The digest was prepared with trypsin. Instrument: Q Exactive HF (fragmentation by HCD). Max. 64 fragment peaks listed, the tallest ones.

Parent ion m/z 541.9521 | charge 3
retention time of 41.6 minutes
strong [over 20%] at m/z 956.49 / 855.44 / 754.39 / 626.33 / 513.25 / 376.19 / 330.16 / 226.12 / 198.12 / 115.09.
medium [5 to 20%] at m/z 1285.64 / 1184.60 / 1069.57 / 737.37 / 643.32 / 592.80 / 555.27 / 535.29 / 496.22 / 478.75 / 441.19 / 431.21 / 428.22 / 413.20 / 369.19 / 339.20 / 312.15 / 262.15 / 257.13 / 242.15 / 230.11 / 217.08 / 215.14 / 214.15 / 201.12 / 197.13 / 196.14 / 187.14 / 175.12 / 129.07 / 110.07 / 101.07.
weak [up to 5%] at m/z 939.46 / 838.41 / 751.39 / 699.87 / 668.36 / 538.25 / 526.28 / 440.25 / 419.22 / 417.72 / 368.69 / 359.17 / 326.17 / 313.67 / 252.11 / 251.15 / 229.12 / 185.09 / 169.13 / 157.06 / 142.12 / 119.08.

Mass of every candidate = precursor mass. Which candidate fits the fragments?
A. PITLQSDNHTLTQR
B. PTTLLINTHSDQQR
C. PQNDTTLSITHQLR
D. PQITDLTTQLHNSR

D
Matching the b and y ions to the spectrum gives 1 for A, 1 for B, 3 for C and 24 for D.

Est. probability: 99%
Ions assigned: 101.07 immonium Q, 110.07 immonium H, 175.12 y1, 187.14 int. IT-CO, 197.13 int. IT-H2O, 198.12 a2, 201.12 int. DL-CO, 214.15 int. QI-CO, 215.14 int. IT, 217.08 int. TD, 226.12 b2, 229.12 int. DL, 230.11 int. TQ, 242.15 int. QI, 251.15 int. LH, 252.11 int. HN, 257.13 y4++, 262.15 y2, 312.15 int. ITD-H2O, 313.67 y5++, 330.16 int. ITD, 339.20 b3, 359.17 y3-NH3, 368.69 y6-H2O++, 369.19 y6-NH3++, 376.19 y3, 419.22 y7-H2O++, 428.22 y7++, 431.21 int. TDLT, 440.25 b4, 478.75 y8++, 496.22 y4-NH3, 513.25 y4, 526.28 y9-H2O++, 535.29 y9++, 538.25 b5-NH3, 555.27 b5, 592.80 y10++, 626.33 y5, 643.32 y11++, 668.36 b6, 699.87 y12++, 737.37 y6-NH3, 751.39 b7-H2O, 754.39 y6, 838.41 y7-NH3, 855.44 y7, 939.46 y8-NH3, 956.49 y8, 1069.57 y9, 1184.60 y10, 1285.64 y11